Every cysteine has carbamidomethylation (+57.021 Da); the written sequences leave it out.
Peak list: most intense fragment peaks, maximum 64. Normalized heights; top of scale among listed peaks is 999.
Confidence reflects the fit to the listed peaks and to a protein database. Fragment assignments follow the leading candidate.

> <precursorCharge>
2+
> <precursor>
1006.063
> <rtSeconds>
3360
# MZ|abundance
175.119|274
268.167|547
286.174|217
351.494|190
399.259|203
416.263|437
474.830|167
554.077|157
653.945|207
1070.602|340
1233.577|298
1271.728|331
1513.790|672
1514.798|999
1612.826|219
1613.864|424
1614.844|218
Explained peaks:
y1 175.12
y3 416.26
y9 1070.60
y14 1513.79
b3 286.17
b4 399.26
b3-H2O 268.17
y14+i 1514.80
Sequence: VSVIVGGESIVQQALDLQR
P(correct): 90%
Modified residues: none | Theoretical neutral mass: 2010.1110 Da | Intensity explained: 63% | From protein: ATP-dependent RNA helicase DBP8 (DBP8, P38719) | Measured neutral mass: 2010.111 Da | Residues whose order the peaks leave open: V1-V3, G6-I10, V11-D16, L17-Q18

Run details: Taxon: Saccharomyces cerevisiae. Sample conditions: method: Orbitrap Fusion Lumos, C-terminal FLAG tag dataset. Peptides were generated by digestion with trypsin.